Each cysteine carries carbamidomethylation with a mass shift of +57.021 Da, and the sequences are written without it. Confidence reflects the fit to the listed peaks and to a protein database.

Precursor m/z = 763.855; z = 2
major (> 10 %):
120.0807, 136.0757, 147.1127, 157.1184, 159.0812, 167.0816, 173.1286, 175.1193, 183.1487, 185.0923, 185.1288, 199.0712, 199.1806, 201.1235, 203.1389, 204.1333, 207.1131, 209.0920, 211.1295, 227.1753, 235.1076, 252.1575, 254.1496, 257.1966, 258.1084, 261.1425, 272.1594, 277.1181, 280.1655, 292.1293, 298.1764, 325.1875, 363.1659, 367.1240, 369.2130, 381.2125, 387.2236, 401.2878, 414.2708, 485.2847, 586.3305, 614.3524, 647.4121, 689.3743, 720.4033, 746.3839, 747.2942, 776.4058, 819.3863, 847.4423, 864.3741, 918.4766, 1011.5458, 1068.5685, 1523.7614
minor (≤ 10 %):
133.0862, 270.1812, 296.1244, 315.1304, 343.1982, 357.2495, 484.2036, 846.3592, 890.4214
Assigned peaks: 203.14 is y2 +LA; 387.22 is y4 +PS; 235.11 is b2 +AY; 363.17 is b3 +Q; 864.37 is b8; 185.13 is y2-H2O; 272.16 is y3-H2O; 369.21 is y4-H2O; 747.29 is b7-H2O; 846.36 is b8-H2O; 207.11 is a2; 280.17 is int PSL-H2O; 298.18 is int PSL; 315.13 is int QEG; 120.08 is imm(F); 136.08 is imm(Y)
Potential peptides:
1. AYQEGSEVFEPSLA	very likely, 85%
Modified residues: none | Monoisotopic mass: 1525.6937 Da | Backbone bonds with an ion: 5 of 13 | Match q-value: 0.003 | Source protein: Large ribosomal subunit protein bL27c (LOC112274372, A9T571) | Position in protein: 158-171 | Stretches of unproven order: A1-Y2, E4-V8, F9-E10, P11-S12, L13-A14

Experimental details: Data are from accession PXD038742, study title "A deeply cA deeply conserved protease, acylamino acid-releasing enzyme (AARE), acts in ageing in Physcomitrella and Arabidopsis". The study examines the role of acylamino acid-releasing enzymes (AARE), proteases acting on oxidized proteins, in plant ageing in the moss Physcomitrella and in Arabidopsis. Proteomics here covers immunoprecipitations of Citrine-tagged PpAARE isoforms from Physcomitrella protonema to identify the tagged protein and its interaction partners, including other AARE isoforms. Sample conditions: organism: Physcomitrella patens. The peptides come from proteins digested with trypsin. The experiment used Q Exactive as its mass spectrometer.